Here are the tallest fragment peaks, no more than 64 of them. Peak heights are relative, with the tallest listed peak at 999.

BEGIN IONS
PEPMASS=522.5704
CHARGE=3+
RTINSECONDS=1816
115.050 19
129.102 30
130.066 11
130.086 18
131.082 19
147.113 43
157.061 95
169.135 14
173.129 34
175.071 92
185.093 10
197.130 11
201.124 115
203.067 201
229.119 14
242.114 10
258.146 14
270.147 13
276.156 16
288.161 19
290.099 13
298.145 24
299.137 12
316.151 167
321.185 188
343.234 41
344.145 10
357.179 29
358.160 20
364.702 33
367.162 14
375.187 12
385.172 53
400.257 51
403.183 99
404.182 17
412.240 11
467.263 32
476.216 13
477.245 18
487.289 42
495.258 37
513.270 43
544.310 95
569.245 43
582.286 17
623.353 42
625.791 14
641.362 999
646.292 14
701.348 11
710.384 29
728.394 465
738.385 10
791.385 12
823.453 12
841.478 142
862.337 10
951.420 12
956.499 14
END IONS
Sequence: EWLGEC[Carbamidomethyl]SGQKDEK
How sure: strong, 90%
Modifications: carbamidomethylation on C6; Monoisotopic mass: 1564.6828 Da; Share of listed intensity explained: 6%; Bond coverage: 7 of 12; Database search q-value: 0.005; Protein: Sodium/potassium-transporting ATPase subunit beta (atp1b1a, Q6NYH5); Location: 153-165; Stretches of unproven order: E1-W2, G4-E5, G8-D11
Identified fragments: 147.113: y1, 276.156: y2, 791.385: y7, 951.420: y8, 476.216: y8^2, 569.245: y10^2, 625.791: y11^2, 862.337: b7, 129.102: y1-H2O, 130.086: y1-NH3, 258.146: y2-H2O, 130.066: y2-NH3^2

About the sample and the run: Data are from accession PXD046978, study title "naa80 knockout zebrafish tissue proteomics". The sample was obtained from Danio rerio. The sample: material: gut; genotype: wild type. Peptides were generated by digestion with trypsin. Spectra were recorded on Orbitrap Exploris 480 using HCD fragmentation.